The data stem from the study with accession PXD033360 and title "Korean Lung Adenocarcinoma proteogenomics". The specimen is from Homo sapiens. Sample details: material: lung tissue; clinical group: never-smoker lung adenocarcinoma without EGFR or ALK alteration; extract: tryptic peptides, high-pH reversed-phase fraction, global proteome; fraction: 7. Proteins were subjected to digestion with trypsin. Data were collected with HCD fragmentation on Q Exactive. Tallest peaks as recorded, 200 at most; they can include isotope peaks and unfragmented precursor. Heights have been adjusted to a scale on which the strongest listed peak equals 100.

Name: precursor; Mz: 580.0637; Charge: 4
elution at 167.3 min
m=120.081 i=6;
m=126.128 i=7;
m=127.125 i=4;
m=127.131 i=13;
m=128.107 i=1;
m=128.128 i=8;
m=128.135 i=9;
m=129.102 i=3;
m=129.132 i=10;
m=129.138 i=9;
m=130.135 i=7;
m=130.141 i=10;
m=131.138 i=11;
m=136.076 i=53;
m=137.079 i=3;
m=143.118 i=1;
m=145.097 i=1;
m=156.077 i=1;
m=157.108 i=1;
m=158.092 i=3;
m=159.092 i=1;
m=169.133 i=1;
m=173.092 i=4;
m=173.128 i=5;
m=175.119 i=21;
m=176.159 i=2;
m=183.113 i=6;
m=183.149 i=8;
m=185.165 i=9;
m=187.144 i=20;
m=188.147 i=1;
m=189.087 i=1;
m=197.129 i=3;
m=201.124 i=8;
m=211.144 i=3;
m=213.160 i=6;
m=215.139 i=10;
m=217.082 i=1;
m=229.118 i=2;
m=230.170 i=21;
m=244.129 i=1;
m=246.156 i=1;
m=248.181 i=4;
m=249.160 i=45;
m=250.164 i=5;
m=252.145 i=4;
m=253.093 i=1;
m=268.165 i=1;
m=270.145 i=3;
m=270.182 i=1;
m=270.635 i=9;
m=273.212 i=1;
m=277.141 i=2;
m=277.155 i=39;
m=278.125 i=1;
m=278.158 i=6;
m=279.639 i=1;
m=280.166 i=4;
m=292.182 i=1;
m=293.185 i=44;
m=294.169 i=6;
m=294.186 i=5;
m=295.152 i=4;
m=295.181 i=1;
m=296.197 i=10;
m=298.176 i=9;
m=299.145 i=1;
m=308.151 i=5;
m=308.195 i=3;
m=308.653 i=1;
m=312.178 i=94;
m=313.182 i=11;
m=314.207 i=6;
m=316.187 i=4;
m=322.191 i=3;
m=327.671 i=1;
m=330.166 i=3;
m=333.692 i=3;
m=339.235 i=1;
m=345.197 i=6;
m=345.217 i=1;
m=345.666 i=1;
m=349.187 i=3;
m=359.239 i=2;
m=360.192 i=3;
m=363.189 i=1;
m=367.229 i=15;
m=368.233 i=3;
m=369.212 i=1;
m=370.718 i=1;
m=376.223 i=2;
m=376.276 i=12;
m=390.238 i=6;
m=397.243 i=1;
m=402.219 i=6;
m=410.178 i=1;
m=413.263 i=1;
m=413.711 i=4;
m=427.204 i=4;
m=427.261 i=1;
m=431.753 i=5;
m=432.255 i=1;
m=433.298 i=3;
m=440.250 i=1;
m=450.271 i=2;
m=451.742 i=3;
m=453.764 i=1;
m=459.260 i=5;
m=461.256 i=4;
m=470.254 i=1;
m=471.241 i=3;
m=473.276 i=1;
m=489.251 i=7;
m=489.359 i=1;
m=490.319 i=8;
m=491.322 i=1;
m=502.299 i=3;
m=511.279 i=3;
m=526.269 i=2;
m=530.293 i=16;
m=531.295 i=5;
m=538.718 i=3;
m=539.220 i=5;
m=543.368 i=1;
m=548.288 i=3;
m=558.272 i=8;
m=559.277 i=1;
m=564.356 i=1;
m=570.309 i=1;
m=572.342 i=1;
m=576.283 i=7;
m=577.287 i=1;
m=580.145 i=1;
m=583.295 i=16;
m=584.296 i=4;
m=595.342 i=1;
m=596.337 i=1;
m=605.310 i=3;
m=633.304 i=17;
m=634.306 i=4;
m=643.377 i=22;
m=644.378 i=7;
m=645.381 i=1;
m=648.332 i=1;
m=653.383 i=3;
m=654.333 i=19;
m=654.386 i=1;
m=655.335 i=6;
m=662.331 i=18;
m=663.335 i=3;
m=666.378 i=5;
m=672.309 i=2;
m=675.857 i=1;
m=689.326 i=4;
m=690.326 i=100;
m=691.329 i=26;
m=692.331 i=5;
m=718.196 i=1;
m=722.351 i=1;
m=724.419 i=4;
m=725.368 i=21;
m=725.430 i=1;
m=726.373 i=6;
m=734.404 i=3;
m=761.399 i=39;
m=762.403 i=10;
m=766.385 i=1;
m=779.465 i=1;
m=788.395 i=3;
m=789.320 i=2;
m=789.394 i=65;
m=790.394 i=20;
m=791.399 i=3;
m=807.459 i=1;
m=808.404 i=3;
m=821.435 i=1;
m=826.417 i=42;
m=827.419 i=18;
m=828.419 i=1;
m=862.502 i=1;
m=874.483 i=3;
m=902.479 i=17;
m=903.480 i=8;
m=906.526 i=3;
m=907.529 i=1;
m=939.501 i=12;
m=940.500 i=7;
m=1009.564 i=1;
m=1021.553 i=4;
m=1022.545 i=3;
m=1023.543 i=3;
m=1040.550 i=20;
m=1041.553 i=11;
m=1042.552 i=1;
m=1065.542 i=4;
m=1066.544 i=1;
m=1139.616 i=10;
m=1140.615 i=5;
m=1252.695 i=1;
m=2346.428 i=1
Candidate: [TMT6plex]-DGSSGGVIYLVTITAAGVDHR 99%
Modifications: a TMT 6/10/11-plex tag on the N-terminus | Elemental formula: C98[13C]4H166N27[15N]O33 | Precursor mass error: -0.8 ppm | Matched intensity: 77% | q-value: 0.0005 | Protein match: Proteasome subunit beta type-9 (PSMB9, P28065) | Protein's organism: Homo sapiens | Residues the ladder does not order: none
Annotated peaks:
y1+	175.12
y2+	312.18
y3+	427.20
y4+	526.27
y5+	583.30
y6+	654.33
y6++	327.67
y7+	725.37
y7++	363.19
y8+	826.42
y8++	413.71
y9+	939.50
y9++	470.25
y10+	1040.55
y11+	1139.62
y11++	570.31
y12+	1252.70
b1+	345.20
b2+	402.22
b3+	489.25
b4+	576.28
b5+	633.30
b6+	690.33
b7+	789.39
b8+	902.48
b9+	1065.54
y1-H2O+	157.11
y1-NH3+	158.09
y2-H2O+	294.17
y2-NH3+	295.15
y3-NH3+	410.18
y8-H2O+	808.40
b3-H2O+	471.24
b4-H2O+	558.27
b6-H2O+	672.31
a3+	461.26
a4+	548.29
a5+	605.31
a6+	662.33
a7+	761.40
a8+	874.48
TA-CO internal	145.10
TA internal	173.09
VT-CO internal	173.13
VT-H2O internal	183.11
VI-CO internal	185.17
TI-CO internal	187.14
TI-H2O internal	197.13
VT internal	201.12
VI internal	213.16
TI internal	215.14
TAA internal	244.13
IY-CO internal	249.16
DH internal	253.09
GVI internal	270.18
IY internal	277.16
LVT-H2O internal	296.20
TIT-H2O internal	298.18
LVT internal	314.21
TIT internal	316.19
VIY internal	376.22
IYL internal	390.24
Y immonium	136.08
cleaved tag	230.17
reporter ion	126.13
reporter ion	127.13
reporter ion	127.13
reporter ion	128.13
reporter ion	128.14
reporter ion	129.13
reporter ion	129.14
reporter ion	130.14
reporter ion	130.14
reporter ion	131.14
Y immonium isotope	137.08
TI-CO internal isotope	188.15
IY-CO internal isotope	250.16
IY internal isotope	278.16
y2+ isotope	313.18
b4-H2O+ isotope	559.28
b4+ isotope	577.29
y5+ isotope	584.30
b5+ isotope	634.31
y6+ isotope	655.34
a6+ isotope	663.34
b6+ isotope	691.33
b6+ 2nd isotope	692.33
y7+ isotope	726.37
a7+ isotope	762.40
b7+ isotope	790.39
b7+ 2nd isotope	791.40
y8+ isotope	827.42
y8+ 2nd isotope	828.42
b8+ isotope	903.48
y9+ isotope	940.50
y10+ isotope	1041.55
y10+ 2nd isotope	1042.55
b9+ isotope	1066.54
y11+ isotope	1140.62